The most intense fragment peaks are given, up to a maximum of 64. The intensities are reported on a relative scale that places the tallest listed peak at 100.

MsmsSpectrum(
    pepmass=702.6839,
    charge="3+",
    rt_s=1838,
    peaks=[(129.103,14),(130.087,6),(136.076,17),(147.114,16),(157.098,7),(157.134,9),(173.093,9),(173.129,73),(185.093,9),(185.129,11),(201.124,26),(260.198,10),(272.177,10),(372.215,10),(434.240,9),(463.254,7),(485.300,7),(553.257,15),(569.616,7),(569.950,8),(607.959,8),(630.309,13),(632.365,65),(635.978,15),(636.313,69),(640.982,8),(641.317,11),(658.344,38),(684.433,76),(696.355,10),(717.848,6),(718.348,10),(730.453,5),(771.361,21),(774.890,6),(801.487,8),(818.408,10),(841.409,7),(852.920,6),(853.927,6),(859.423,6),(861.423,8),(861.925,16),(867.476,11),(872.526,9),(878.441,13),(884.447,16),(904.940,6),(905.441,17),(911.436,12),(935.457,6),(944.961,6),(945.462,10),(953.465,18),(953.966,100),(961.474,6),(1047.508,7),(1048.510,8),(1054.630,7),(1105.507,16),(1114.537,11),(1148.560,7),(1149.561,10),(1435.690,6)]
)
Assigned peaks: 147.114 y1, 771.361 y6, 884.447 y7, 1047.508 y8, 1148.560 y9, 717.848 y12++, 861.423 y15++, 904.940 y16++, 953.465 y17++, 635.978 y17+++, 201.124 b2, 129.103 y1-H2O, 130.087 y1-NH3, 944.961 y17-NH3++, 173.129 a2, 136.076 Y immonium, 861.925 y15++ M+1, 945.462 y17-NH3++ M+1, 1048.510 y8 M+1
ID: TVPSSSLGTQTYIC(cam)NVNHK - 0.99
Modified residues: carbamidomethylation on C14 | Molecular formula: C89H144N26O31S | Monoisotopic mass: 2105.0212 Da | Share of listed intensity explained: 29% | Neutral mass: 2105.030 Da

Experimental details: Sample: Homo sapiens. Conditions of this sample: clinical group: histologically normal; time: adult; material: liver; extract: basic reversed-phase peptide fractionation; method: basic reversed-phase fractionation, LTQ Orbitrap Velos; fraction: 08. The fragments were produced by HCD.